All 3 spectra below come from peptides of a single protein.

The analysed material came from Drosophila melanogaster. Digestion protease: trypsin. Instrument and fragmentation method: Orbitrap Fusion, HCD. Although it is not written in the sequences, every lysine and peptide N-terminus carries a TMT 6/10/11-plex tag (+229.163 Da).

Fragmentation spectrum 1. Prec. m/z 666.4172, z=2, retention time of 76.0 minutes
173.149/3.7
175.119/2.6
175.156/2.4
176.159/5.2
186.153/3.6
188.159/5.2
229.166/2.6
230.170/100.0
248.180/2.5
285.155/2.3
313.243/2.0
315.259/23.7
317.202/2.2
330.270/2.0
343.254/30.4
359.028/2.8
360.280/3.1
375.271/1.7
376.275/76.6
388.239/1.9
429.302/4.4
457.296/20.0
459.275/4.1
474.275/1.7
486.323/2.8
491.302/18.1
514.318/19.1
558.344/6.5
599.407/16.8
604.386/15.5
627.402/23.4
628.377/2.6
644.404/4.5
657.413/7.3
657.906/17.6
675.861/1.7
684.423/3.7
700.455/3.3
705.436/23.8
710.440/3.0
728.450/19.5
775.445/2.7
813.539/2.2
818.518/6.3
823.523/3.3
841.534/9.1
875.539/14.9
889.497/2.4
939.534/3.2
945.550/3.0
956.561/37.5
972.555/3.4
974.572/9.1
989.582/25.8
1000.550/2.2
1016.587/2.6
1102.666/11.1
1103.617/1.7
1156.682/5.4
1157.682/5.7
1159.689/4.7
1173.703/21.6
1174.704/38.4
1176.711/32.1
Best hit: LNGLTLDK
Match confidence: 99%
Identified fragments: 230.170 intact tag, 376.275 y1+, 956.561 b7+, 343.254 b1+, 989.582 y7+, 705.436 y4+, 315.259 a1+, 627.402 b4+, 457.296 b2+, 728.450 b5+, 514.318 b3+, 491.302 y2+, 657.906 p-NH3++, 599.407 a4+, 604.386 y3+, 875.539 y6+, 841.534 b6+, 657.413 p-H2O++, 818.518 y5+, 429.302 a2+, 972.555 y7-NH3+, 700.455 a5+, 823.523 b6-H2O+, 939.534 b7-NH3+, 710.440 b5-H2O+, 486.323 a3+, 285.155 NGL internal, 813.539 a6+, 474.275 y2-NH3+

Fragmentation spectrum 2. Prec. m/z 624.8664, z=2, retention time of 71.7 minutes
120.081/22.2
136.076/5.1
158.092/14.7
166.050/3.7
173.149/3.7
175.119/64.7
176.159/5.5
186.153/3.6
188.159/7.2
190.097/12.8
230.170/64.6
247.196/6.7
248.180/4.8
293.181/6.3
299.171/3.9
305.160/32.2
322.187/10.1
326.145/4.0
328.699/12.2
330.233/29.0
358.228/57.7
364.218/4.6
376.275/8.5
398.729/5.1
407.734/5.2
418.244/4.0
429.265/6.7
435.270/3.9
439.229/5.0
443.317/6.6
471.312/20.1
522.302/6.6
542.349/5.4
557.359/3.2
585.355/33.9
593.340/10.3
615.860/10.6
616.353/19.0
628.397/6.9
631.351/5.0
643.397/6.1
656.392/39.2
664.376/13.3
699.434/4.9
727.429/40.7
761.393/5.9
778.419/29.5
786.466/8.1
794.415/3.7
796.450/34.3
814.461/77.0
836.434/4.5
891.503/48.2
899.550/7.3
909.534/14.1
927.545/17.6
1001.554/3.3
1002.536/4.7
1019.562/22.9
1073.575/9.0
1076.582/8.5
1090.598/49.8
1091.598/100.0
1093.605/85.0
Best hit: QLNAASIFR
Match confidence: 99%
Identified fragments: 814.461 b6+, 175.119 y1+, 230.170 intact tag, 358.228 b1+, 891.503 y8+, 727.429 b5+, 656.392 b4+, 796.450 b6-H2O+, 585.355 b3+, 305.160 y2-NH3+, 778.419 y7+, 330.233 a1+, 120.081 F immonium, 471.312 b2+, 616.353 p-NH3++, 927.545 b7+, 158.092 y1-NH3+, 909.534 b7-H2O+, 664.376 y6+, 615.860 p-H2O++, 593.340 y5+, 322.187 y2+, 786.466 a6+, 899.550 a7+, 628.397 a4+, 443.317 a2+, 522.302 y4+, 761.393 y7-NH3+, 699.434 a5+, 418.244 y3-NH3+, 299.171 LNA internal, 435.270 y3+, 557.359 a3+

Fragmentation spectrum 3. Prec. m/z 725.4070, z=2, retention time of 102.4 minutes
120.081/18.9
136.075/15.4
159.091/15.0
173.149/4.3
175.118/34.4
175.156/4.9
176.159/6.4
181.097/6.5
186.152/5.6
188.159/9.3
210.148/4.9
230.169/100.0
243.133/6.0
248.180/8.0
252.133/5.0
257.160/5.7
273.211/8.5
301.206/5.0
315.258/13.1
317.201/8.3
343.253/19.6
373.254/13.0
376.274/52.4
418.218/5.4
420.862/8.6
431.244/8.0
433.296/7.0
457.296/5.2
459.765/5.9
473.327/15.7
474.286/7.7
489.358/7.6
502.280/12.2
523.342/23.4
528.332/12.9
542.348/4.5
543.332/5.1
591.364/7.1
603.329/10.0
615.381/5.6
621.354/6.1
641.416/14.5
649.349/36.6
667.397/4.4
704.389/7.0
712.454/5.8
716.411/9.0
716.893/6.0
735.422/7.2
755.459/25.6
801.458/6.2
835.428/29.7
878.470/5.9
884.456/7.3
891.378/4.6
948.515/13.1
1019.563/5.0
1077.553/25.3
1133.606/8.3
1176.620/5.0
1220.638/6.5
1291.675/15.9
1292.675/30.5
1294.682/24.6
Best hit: SNAFWLEVVR
Match confidence: 99%
Identified fragments: 230.169 intact tag, 649.349 b4+, 175.118 y1+, 835.428 b5+, 1077.553 b7+, 120.081 F immonium, 159.091 W immonium, 948.515 b6+, 373.254 y3+, 502.280 b3+, 317.201 b1+, 1133.606 y9+, 431.244 b2+, 474.286 a3+, 801.458 y6+, 621.354 a4+, 716.893 p-NH3++, 257.160 y2-NH3+, 615.381 y5+, 1019.563 y8+, 1176.620 b8+

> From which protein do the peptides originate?
LD37516p (Dmel\CG11771, Q9VC06).

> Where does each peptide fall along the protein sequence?
QLNAASIFR (93-101), LNGLTLDK (181-188), SNAFWLEVVR (609-618).

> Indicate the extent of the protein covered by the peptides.
27 out of 730 residues (4%).